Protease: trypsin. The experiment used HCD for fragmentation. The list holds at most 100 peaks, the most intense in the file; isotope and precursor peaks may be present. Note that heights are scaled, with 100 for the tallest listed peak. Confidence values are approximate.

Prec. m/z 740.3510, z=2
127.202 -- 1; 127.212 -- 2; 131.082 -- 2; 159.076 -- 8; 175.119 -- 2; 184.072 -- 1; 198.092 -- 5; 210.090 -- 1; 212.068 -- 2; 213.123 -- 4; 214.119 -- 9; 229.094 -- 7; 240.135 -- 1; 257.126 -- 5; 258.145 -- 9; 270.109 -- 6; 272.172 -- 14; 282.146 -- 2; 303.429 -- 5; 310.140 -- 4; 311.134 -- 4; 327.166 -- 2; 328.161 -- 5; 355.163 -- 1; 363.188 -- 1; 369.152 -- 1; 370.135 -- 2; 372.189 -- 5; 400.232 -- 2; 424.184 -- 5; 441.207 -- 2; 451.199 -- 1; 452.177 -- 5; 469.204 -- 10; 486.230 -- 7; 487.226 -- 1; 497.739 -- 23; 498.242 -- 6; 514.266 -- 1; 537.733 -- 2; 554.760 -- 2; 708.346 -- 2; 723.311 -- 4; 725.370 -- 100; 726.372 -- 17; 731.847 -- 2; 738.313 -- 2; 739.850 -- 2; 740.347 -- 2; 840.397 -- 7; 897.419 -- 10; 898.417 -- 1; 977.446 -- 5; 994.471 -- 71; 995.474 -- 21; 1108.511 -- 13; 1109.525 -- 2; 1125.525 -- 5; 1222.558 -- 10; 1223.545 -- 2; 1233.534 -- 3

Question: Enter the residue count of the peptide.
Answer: A total of 14 residues.

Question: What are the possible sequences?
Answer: SAVNNPGDPNNQPR
Match probability: 99%
Competing matches: none

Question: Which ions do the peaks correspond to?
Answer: 175.119 y(1), 272.172 y(2), 400.232 y(3), 725.370 y(6), 840.397 y(7), 897.419 y(8), 994.471 y(9), 497.739 y(9)++, 1108.511 y(10), 554.760 y(10)++, 1222.558 y(11), 159.076 b(2), 258.145 b(3), 372.189 b(4), 486.230 b(5), 708.346 y(6)-NH3, 977.446 y(9)-NH3, 240.135 b(3)-H2O, 355.163 b(4)-NH3, 469.204 b(5)-NH3, 738.313 b(8)-NH3, 131.082 a(2), 740.347 precursor++, 214.119 VN internal, 229.094 NN internal, 270.109 PGD internal, 328.161 VNN internal, 498.242 y(9)++ 13C, 726.372 y(6) 13C, 898.417 y(8) 13C, 995.474 y(9) 13C

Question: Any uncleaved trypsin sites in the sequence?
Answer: No missed cleavages.

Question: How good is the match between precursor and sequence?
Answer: With a calculated m/z of 740.3504, the error comes to +0.8 ppm.

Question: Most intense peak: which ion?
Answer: That peak, m/z 725.370, is y(6): the last 6 residues (PNNQPR), charge 1+.

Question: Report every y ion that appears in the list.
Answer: y1, y2, y3, y6, y7, y8, y9, y10 and y11.